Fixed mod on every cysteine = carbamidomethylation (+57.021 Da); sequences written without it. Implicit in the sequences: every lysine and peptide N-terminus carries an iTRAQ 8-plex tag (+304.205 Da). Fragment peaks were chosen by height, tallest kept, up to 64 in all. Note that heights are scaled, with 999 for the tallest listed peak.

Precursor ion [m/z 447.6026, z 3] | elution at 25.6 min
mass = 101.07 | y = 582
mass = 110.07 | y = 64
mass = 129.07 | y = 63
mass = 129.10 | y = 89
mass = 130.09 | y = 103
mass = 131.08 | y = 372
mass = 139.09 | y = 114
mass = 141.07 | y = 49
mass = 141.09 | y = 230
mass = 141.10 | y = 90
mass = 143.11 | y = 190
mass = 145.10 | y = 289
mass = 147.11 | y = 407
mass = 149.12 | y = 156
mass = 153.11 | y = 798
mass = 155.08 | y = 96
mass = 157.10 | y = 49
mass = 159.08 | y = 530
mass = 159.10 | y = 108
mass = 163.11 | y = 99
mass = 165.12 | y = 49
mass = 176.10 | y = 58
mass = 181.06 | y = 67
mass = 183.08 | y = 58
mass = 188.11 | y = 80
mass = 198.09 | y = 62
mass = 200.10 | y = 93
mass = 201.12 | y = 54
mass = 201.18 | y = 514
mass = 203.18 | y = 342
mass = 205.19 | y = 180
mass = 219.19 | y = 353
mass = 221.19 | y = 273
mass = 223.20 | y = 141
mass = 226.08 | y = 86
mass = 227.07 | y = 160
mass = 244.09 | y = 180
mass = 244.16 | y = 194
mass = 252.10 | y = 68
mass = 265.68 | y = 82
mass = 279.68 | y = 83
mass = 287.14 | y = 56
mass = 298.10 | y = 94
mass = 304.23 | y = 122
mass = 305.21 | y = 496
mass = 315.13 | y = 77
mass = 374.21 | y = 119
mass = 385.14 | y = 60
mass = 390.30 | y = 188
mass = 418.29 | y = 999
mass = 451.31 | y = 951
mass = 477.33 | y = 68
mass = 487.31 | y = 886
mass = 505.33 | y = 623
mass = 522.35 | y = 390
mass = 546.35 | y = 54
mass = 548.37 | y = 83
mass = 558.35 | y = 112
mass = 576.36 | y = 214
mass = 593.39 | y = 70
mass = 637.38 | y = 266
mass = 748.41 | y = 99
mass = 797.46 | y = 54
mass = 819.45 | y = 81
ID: ISAQDAK [high, 95%]; else LSADGAAK [very low, 5%]
More than one sequence is compatible with the scan.
PTMs: only the fixed ones | Chemical formula: C44[13C]14H101N15[15N]2O18 | Residues the ladder does not order: none
Peak labels (first sequence):
101.07 → immonium Q
305.21 → cleaved tag
374.21 → y(4)-H2O^2
390.30 → a(1)
418.29 → b(1)
451.31 → y(1)
477.33 → a(2)
487.31 → b(2)-H2O
505.33 → b(2)
522.35 → y(2)
548.37 → a(3)
558.35 → b(3)-H2O
576.36 → b(3)
637.38 → y(3)
748.41 → y(4)-NH3
819.45 → b(5)

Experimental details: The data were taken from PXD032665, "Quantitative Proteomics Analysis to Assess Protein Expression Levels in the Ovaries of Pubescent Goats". Taxonomy: Capra hircus. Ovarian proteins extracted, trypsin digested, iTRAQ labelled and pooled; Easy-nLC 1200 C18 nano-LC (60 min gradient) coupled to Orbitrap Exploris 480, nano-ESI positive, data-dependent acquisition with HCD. Sample conditions: strain: Anhui white goat; material: ovary; itraq mix: prepubertal and pubertal ovaries. Protease used: trypsin.